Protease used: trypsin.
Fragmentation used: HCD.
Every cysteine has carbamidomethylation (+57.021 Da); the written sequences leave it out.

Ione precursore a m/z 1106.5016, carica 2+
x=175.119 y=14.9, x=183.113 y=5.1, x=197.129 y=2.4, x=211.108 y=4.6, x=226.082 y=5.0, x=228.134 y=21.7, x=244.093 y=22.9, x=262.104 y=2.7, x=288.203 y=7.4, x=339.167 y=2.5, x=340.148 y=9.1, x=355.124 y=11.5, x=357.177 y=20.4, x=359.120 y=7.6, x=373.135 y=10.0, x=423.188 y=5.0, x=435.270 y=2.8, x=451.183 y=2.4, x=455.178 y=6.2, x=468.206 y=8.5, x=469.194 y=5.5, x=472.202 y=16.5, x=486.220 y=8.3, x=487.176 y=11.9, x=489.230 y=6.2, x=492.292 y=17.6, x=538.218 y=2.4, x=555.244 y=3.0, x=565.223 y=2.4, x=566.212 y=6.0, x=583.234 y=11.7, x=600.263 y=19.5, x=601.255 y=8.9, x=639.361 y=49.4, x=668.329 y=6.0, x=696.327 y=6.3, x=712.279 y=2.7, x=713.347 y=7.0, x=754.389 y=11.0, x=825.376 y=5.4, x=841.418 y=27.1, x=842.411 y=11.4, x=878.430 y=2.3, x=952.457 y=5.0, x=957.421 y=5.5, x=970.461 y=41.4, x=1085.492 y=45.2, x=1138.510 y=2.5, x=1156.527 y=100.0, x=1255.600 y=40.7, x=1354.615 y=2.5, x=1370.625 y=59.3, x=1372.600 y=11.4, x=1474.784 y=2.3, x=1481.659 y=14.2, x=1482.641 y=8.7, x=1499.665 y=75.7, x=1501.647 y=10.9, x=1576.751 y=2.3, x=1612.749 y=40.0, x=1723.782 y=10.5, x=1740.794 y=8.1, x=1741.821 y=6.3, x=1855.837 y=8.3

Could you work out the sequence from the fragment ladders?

A neutral mass of 2210.989 Da follows from the precursor at m/z 1106.5016 with charge 2+.

y fragments, read from the C-terminus, starting with one water and one proton (19.018):
y1 175.119: +156.101 = R
y2 288.203: +113.084 = L/I
y3 435.270: +147.067 = F
y4 492.292: +57.022 = G
y5 639.361: +147.069 = F
y6 754.389: +115.028 = D
y7 841.418: +87.029 = S
y8 970.461: +129.043 = E
y9 1085.492: +115.031 = D
y10 1156.527: +71.035 = A
y11 1255.600: +99.073 = V
y12 1370.625: +115.025 = D
y13 1499.665: +129.040 = E
y14 1612.749: +113.084 = L/I
y15 1740.794: +128.045 = Q
y16 1855.837: +115.043 = D
Subtracting the last y ion from MH+: 356.16 = an unresolved gap

From a start of one proton (1.007), the b ions read from the N-terminal end:
b2 228.134: +227.127 = a gap (could be A + R, or L/I + N, or Q + V, in either order)
b3 357.177: +129.043 = E
b4 472.202: +115.025 = D
b5 600.263: +128.061 = Q
b6 713.347: +113.084 = L/I
b8 957.421: +244.074 = a gap (could be D + E, or M(+15.99) + P, in either order)

Reading, N- to C-terminus: (227.127 Da)EDQLEDVADESDFGFLR (unresolved stretches are given as masses). L is written for L/I.

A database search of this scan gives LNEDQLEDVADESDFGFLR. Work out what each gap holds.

227.127 = LN (calculated 227.127)
Its calculated mass is 2210.997 Da, and the precursor gives 2210.989.

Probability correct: 0.99
Labelled peaks:
* 175.119 = y1
* 288.203 = y2
* 435.270 = y3
* 492.292 = y4
* 639.361 = y5
* 754.389 = y6
* 841.418 = y7
* 970.461 = y8
* 1085.492 = y9
* 1156.527 = y10
* 1255.600 = y11
* 1370.625 = y12
* 1499.665 = y13
* 1612.749 = y14
* 1740.794 = y15
* 1855.837 = y16
* 228.134 = b2
* 357.177 = b3
* 472.202 = b4
* 600.263 = b5
* 713.347 = b6
* 957.421 = b8
* 952.457 = y8-H2O
* 1138.510 = y10-H2O
* 1481.659 = y13-H2O
* 1482.641 = y13-NH3
* 1723.782 = y15-NH3
* 211.108 = b2-NH3
* 339.167 = b3-H2O
* 340.148 = b3-NH3
* 455.178 = b4-NH3
* 583.234 = b5-NH3
* 696.327 = b6-NH3
* 226.082 = internal NE-H2O
* 244.093 = internal NE
* 355.124 = internal EDQ-H2O
* 359.120 = internal NED
* 373.135 = internal EDQ
* 486.220 = internal EDQL
* 487.176 = internal NEDQ